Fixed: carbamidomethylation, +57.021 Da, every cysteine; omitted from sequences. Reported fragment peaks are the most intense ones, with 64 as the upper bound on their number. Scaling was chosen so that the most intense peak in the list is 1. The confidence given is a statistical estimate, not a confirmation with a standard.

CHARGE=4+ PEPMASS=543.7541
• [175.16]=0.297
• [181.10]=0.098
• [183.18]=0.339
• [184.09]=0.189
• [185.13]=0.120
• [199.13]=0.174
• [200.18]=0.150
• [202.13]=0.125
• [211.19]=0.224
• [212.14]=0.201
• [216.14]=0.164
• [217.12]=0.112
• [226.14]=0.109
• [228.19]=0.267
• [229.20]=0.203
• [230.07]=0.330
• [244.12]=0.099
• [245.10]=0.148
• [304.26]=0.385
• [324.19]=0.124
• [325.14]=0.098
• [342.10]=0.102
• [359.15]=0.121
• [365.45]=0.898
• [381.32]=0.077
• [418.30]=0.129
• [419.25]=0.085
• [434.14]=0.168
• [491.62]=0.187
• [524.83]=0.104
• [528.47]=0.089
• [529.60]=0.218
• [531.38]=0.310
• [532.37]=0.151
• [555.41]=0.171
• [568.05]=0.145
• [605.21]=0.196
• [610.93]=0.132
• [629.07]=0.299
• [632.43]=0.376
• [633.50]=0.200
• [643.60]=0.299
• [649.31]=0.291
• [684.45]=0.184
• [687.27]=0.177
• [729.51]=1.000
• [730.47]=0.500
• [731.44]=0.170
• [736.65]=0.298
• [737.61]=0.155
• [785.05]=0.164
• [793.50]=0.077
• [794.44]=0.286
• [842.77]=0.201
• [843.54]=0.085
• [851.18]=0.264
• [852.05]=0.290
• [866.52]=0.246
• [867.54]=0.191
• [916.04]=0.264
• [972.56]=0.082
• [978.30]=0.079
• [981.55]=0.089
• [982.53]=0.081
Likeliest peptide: INNEDNSQFKDHPTLN(deam)ER
Est. probability: 0.75
Competing matches: INNEDN(deam)SQFKDHPTLNER (prob. 0.10); INNEDNSQ(deam)FKDHPTLNER (prob. 0.05)
Neutral mass: 2170.987 Da
Peak assignments (first sequence):
ion	m/z
y1	175.16
y2	304.26
y3	419.25
y4	532.37
y6	730.47
y7	867.54
y8	982.53
y13 2+	793.50
y15 2+	916.04
b2	228.19
b2-NH3	211.19
y6 13C	731.44

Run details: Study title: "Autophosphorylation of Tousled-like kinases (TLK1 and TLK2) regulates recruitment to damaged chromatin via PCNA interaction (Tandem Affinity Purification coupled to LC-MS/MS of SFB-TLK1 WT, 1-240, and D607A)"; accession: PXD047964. Organism(s): Homo sapiens. Sample conditions: strain: HEK293T; material: cells; treatment: tandem affinity purification with SFB-TLK1 bait; extract: streptavidin and S-protein affinity purified complexes. Proteins were cut into peptides with trypsin. For these measurements the instrument was Orbitrap Fusion Lumos. MS2 resolution: low (0.5 m/z tolerance).